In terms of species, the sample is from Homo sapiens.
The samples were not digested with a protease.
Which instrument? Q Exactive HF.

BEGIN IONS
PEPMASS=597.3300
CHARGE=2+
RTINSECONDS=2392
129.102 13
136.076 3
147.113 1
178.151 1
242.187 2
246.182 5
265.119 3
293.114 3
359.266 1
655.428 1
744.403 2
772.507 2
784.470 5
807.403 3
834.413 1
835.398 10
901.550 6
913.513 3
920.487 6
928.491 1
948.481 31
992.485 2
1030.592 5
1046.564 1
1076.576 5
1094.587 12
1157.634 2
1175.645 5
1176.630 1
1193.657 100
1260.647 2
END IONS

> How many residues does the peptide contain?
It has 10 residues.

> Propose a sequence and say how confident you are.
YEETRGVLKV
P(correct): 99%

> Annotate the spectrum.
imm. Y: 136.076
y2: 246.182
a2: 265.119
b2: 293.114
y3: 359.266
y7: 772.507
a7: 807.403
b7: 835.398
y8: 901.550
a8: 920.487
b8: 948.481
y9: 1030.592
b9: 1076.576
precursor: 1193.657